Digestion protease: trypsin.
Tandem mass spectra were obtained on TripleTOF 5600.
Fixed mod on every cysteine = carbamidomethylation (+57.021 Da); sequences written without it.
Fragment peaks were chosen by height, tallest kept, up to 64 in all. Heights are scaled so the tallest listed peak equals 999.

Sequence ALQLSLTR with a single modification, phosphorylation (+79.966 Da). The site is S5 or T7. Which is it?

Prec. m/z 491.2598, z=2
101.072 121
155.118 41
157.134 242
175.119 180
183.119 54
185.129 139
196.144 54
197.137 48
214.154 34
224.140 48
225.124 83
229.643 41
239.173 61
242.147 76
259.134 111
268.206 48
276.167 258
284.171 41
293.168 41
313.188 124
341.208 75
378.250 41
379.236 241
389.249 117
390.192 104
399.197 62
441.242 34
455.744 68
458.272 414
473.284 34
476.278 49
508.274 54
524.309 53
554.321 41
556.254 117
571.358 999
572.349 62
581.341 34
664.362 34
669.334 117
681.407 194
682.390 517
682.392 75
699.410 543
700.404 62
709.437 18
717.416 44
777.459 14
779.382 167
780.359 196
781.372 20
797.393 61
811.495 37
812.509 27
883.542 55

So it is S5: ALQLS(ph)LTR. Fits S5, not T7: y(2)+ at 276.167 and y(3)+ at 389.249.

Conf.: 99%
Assignments:
175.12 → y(1)+
276.17 → y(2)+
389.25 → y(3)+
556.25 → y(4)+
669.33 → y(5)+
797.39 → y(6)+
399.20 → y(6)++
455.74 → y(7)++
185.13 → b(2)+
313.19 → b(3)+
458.27 → y(4)-H3PO4+
229.64 → y(4)-H3PO4++
571.36 → y(5)-H3PO4+
699.41 → y(6)-H3PO4+
779.38 → y(6)-H2O+
780.36 → y(6)-NH3+
390.19 → y(6)-H2O++
812.51 → y(7)-H3PO4+
157.13 → a(2)+
101.07 → immonium Q